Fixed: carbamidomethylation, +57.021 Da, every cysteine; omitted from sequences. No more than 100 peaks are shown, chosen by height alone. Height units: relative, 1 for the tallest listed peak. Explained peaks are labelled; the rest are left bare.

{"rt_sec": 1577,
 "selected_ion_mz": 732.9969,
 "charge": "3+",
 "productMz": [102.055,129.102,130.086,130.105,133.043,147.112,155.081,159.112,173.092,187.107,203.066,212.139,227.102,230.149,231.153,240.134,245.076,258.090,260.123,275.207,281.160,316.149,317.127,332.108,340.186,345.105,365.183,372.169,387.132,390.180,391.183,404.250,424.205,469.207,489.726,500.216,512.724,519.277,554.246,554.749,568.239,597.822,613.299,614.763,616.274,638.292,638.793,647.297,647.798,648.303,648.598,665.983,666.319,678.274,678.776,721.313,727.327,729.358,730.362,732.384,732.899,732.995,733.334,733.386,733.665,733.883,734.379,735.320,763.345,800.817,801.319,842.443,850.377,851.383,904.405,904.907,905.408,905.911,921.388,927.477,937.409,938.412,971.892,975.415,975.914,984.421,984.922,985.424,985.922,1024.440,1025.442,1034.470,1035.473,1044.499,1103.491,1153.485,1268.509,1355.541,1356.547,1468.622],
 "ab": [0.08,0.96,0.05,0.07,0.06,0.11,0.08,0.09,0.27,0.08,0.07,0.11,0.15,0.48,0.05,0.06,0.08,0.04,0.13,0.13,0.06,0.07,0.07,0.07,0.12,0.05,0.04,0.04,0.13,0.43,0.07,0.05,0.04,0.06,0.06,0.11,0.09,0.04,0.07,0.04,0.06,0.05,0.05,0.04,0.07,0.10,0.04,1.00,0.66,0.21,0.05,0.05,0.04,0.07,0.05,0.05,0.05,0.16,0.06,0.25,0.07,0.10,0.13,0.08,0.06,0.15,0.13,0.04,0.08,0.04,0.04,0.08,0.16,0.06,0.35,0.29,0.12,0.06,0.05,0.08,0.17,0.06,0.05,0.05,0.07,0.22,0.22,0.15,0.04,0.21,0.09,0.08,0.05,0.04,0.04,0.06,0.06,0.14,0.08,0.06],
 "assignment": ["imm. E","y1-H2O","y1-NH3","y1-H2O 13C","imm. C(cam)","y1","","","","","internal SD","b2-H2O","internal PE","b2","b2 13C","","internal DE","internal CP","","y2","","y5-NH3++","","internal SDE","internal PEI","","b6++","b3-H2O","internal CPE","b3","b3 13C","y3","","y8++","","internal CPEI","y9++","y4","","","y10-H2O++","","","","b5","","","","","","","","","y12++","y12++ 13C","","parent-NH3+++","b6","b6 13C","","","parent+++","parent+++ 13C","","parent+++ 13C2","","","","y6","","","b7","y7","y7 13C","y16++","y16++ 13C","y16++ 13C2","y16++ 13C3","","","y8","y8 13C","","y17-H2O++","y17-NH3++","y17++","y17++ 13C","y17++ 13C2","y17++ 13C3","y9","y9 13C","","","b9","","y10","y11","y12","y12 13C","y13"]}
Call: TKCPEILSDESSSDEDEKK
Certainty: confident
Elemental formula: C88H145N23O40S | Theoretical neutral mass: 2195.9740 Da | Mass error: -2.3 ppm | Backbone bonds with an ion: 15 of 18 | Precursor neutral mass: 2195.969 Da

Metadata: Derived from Homo sapiens. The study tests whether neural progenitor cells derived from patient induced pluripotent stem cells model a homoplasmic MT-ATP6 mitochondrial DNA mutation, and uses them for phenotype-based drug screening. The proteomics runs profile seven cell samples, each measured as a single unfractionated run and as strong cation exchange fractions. Sample conditions: method: strong cation exchange fractionation; extract: strong cation exchange peptide fraction; fraction: SCX fraction 4. The protease here was trypsin. The technique used to fragment the peptides was HCD.